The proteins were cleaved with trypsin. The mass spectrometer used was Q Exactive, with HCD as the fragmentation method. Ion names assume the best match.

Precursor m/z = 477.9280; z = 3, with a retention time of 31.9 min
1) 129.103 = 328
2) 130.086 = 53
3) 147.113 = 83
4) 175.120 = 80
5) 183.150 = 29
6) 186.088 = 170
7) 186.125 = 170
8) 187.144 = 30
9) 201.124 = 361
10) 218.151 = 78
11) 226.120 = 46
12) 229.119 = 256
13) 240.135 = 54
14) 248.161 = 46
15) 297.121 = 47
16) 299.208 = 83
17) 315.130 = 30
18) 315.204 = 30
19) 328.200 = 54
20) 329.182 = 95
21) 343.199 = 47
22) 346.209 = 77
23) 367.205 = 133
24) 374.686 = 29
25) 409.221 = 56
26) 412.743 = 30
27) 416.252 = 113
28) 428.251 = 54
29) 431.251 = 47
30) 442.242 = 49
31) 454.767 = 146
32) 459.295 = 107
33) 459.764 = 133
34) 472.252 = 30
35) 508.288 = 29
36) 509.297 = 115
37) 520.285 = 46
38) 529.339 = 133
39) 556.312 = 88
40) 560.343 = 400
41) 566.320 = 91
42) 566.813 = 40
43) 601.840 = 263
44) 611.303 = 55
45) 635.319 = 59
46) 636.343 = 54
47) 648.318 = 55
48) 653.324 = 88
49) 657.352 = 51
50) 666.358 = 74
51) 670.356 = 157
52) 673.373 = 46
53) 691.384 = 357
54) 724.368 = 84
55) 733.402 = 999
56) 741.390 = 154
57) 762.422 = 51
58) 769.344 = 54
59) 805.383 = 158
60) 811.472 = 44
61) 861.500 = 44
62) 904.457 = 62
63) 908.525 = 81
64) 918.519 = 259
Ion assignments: [(147.113, "y1 +K"), (218.151, "y2 +A"), (346.209, "y3 +Q"), (459.295, "y4 +L"), (560.343, "y5 +T"), (691.384, "y6 +M"), (762.422, "y7 +A"), (299.208, "b3 +KAV"), (428.251, "b4 +E"), (556.312, "b5 +Q"), (670.356, "b6 +N"), (741.390, "b7 +A"), (129.103, "y1-H2O"), (130.086, "y1-NH3"), (201.124, "y2-NH3"), (328.200, "y3-H2O"), (329.182, "y3-NH3"), (673.373, "y6-H2O"), (653.324, "b6-NH3"), (724.368, "b7-NH3"), (472.252, "p-NH3³⁺"), (343.199, "int(TLQ)")]
Rank 1: KAVEQNAMTLQAK [very high]
PTMs: none
Theoretical neutral mass: 1430.7551 Da
Mass error: +4.9 ppm
Cleavages seen: 10 of 12
Measured neutral mass: 1430.762 Da
Order not shown by the fragments: K1-V3